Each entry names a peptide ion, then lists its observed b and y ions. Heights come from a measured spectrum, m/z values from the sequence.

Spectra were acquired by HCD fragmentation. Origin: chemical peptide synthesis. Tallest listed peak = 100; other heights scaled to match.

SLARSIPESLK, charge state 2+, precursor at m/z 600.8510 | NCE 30
#1 147.113 ... 100 y1
#2 201.123 ... 24 b2
#3 258.150 ... 5 b5²⁺
#4 260.197 ... 33 y2
#5 347.229 ... 35 y3
#6 471.256 ... 19 b9²⁺
#7 557.335 ... 4 y10²⁺
#8 573.324 ... 54 y5
#9 628.378 ... 79 b6
#10 854.473 ... 55 b8
#11 941.505 ... 65 b9
#12 1054.589 ... 54 b10

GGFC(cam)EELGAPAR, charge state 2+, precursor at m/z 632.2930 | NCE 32
#1 115.050 ... 1 b2
#2 175.119 ... 11 y1
#3 246.156 ... 2 y2
#4 262.119 ... 11 b3
#5 343.209 ... 52 y3
#6 414.246 ... 17 y4
#7 422.149 ... 5 b4
#8 471.267 ... 100 y5
#9 501.737 ... 6 y9²⁺
#10 551.192 ... 3 b5
#11 575.271 ... 1 y10²⁺
#12 584.352 ... 54 y6
#13 680.234 ... 3 b6
#14 713.394 ... 51 y7
#15 793.319 ... 2 b7
#16 842.437 ... 48 y8
#17 850.340 ... 1 b8
#18 921.377 ... 1 b9
#19 1002.467 ... 26 y9
#20 1089.467 ... 1 b11
#21 1149.536 ... 1 y10

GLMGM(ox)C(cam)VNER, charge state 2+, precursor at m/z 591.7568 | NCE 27
#1 171.113 ... 25 b2
#2 175.119 ... 10 y1
#3 302.153 ... 6 b3
#4 304.162 ... 6 y2
#5 339.155 ... 1 y5²⁺
#6 359.175 ... 5 b4
#7 412.673 ... 16 y6²⁺
#8 418.204 ... 28 y3
#9 441.184 ... 15 y7²⁺
#10 506.210 ... 4 b5
#11 506.704 ... 100 y8²⁺
#12 517.273 ... 13 y4
#13 563.246 ... 5 y9²⁺
#14 666.241 ... 1 b6
#15 677.304 ... 45 y5
#16 765.309 ... 3 b7
#17 824.339 ... 17 y6
#18 879.352 ... 1 b8
#19 881.360 ... 100 y7
#20 1008.395 ... 1 b9
#21 1012.401 ... 35 y8

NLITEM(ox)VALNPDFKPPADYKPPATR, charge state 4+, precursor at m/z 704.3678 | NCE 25
#1 175.119 ... 2 y1
#2 228.134 ... 68 b2
#3 271.158 ... 8 y5²⁺
#4 335.206 ... 2 y6²⁺
#5 341.218 ... 47 b3
#6 416.737 ... 17 y7²⁺
#7 442.266 ... 8 b4
#8 496.605 ... 3 y13³⁺
#9 541.309 ... 24 y5
#10 567.298 ... 18 y15³⁺
#11 571.309 ... 2 b5
#12 605.313 ... 11 y16³⁺
#13 606.822 ... 24 y11²⁺
#14 643.007 ... 10 y17³⁺
#15 666.686 ... 22 y18³⁺
#16 670.870 ... 5 y12²⁺
#17 699.709 ... 11 y19³⁺
#18 718.344 ... 3 b6
#19 744.404 ... 7 y13²⁺
#20 748.721 ... 25 y20³⁺
#21 791.735 ... 22 y21³⁺
#22 801.913 ... 3 b14²⁺
#23 801.917 ... 3 y14²⁺
#24 817.412 ... 4 b7
#25 825.418 ... 100 y22³⁺
#26 832.468 ... 4 y7
#27 850.440 ... 42 b15²⁺
#28 850.444 ... 42 y15²⁺
#29 863.112 ... 59 y23³⁺
#30 888.450 ... 7 b8
#31 898.966 ... 4 b16²⁺
#32 907.465 ... 22 y16²⁺
#33 947.495 ... 2 y8
#34 964.007 ... 14 y17²⁺
#35 999.526 ... 13 y18²⁺
#36 1049.060 ... 4 y19²⁺
#37 1115.577 ... 3 b10
#38 1115.584 ... 3 y10
#39 1212.629 ... 4 b11
#40 1212.637 ... 4 y11

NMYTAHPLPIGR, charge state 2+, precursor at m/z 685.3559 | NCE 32
#1 175.119 ... 6 y1
#2 232.140 ... 4 y2
#3 246.091 ... 23 b2
#4 395.240 ... 11 y7²⁺
#5 409.154 ... 15 b3
#6 430.759 ... 3 y8²⁺
#7 442.277 ... 17 y4
#8 481.283 ... 5 y9²⁺
#9 510.202 ... 6 b4
#10 562.814 ... 12 y10²⁺
#11 652.414 ... 100 y6
#12 718.298 ... 10 b6
#13 789.473 ... 33 y7
#14 860.510 ... 16 y8
#15 928.435 ... 5 b8
#16 961.558 ... 25 y9
#17 1124.621 ... 19 y10